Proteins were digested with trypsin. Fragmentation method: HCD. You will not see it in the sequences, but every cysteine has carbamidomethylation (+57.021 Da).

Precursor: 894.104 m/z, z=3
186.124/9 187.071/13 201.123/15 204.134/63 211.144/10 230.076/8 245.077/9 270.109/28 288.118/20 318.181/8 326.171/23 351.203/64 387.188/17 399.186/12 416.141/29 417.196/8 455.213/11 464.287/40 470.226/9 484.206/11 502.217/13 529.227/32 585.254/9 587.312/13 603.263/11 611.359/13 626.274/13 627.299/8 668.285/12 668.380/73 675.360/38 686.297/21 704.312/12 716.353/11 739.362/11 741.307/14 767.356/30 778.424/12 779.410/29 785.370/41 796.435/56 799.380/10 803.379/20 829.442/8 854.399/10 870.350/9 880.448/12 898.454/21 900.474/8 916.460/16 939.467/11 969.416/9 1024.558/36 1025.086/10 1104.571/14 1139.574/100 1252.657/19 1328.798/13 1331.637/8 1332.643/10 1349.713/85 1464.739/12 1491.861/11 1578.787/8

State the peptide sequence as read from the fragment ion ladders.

At charge 3+, a precursor m/z of 894.104 gives a neutral mass of 2679.290 Da.

Starting from water plus a proton (19.018), the y series reads from the C-terminus:
y2 204.134: +185.116 = possibly G + K (order not shown)
y3 351.203: +147.069 = F
y4 464.287: +113.084 = L/I
y5 611.359: +147.072 = F
y6 668.380: +57.021 = G
y7 796.435: +128.055 = Q
y 1139.574: +343.139 = residues not identified by this step
y 1252.657: +113.083 = L/I
y 1349.713: +97.056 = P
y 1464.739: +115.026 = D
y 1578.787: +114.048 = N
How far from the last y ion to MH+? 1101.51 = residues not identified by this step

b series (read from the N-terminus; start 1.007, a proton):
b 288.118: +287.111 = possibly T + W (order not shown)
b 387.188: +99.070 = V
b 502.217: +115.029 = perhaps D
b 603.263: +101.046 = T
b 704.312: +101.049 = T
b 803.379: +99.067 = V
b 916.460: +113.081 = L/I

From b 916.460, y 1578.787 and the neutral mass: 186.06 = possibly A + D, or E + G (order not shown)

The steps fix [287.111]V[115.029]TTVL[186.06]NDPL[343.139]QGFLF[185.116], where a mass stands for residues that they leave open. L stands for leucine or isoleucine, which have the same mass.

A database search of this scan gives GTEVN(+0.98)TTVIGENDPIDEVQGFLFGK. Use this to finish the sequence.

287.111 = GTE (calculated 287.112)
115.029 = N(+0.98) (calculated 115.027)
186.06 = GE (calculated 186.064)
343.139 = DEV (calculated 343.138)
185.116 = GK (calculated 185.116)
The peptide's calculated mass is 2679.292 Da.

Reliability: confident, 99%
Peak assignments: 186.124 y(2)-H2O | 187.071 int. GE | 201.123 int. TV | 204.134 y(2) | 211.144 int. PI | 230.076 int. ND | 245.077 int. DE | 270.109 b(3)-H2O | 288.118 b(3) | 318.181 int. GFL | 326.171 int. DPI | 351.203 y(3) | 387.188 b(4) | 416.141 int. GEND | 417.196 int. VN(+0.98)TT | 455.213 int. PIDE | 464.287 y(4) | 484.206 b(5)-H2O | 502.217 b(5) | 585.254 b(6)-H2O | 603.263 b(6) | 611.359 y(5) | 668.380 y(6) | 675.360 y(12)^2 | 686.297 b(7)-H2O | 704.312 b(7) | 779.410 y(7)-NH3 | 785.370 b(8)-H2O | 796.435 y(7) | 803.379 b(8) | 898.454 b(9)-H2O | 916.460 b(9) | 939.467 y(17)^2 | 1139.574 y(10) | 1252.657 y(11) | 1349.713 y(12) | 1464.739 y(13) | 1578.787 y(14)